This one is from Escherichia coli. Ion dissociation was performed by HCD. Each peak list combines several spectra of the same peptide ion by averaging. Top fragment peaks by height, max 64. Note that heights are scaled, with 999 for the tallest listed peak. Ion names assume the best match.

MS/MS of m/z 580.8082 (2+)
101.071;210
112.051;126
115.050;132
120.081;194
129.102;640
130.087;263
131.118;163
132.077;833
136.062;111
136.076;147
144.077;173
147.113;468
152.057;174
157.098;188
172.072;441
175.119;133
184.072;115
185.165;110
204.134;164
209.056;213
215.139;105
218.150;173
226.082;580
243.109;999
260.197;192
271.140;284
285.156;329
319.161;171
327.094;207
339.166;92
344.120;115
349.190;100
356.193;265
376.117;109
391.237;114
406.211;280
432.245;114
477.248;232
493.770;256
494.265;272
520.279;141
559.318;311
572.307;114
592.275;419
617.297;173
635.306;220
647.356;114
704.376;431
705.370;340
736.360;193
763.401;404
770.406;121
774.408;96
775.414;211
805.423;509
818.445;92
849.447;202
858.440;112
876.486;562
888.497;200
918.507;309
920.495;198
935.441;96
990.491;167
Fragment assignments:
m/z 243.109: b2+
m/z 129.102: y1-H2O+
m/z 226.082: b2-NH3+
m/z 805.423: y9+
m/z 147.113: y1+
m/z 704.376: y8+
m/z 705.370: y8+ isotope
m/z 918.507: y10+
m/z 406.211: y4+
m/z 356.193: b3+
m/z 130.087: y1-NH3+
m/z 477.248: y5+
m/z 101.071: imm(Q)
m/z 218.150: y2+
m/z 647.356: y7+
m/z 349.190: y3+
m/z 339.166: b3-NH3+
Call: NQLTGGLAGMAK
Match probability: 99%
Modified residues: none
Chemical formula: C48H85N15O16S
Explained intensity: 38%
Backbone bonds with an ion: 9 of 11
Protein match: Dihydrolipoyl dehydrogenase (lpdA, P0A9P0)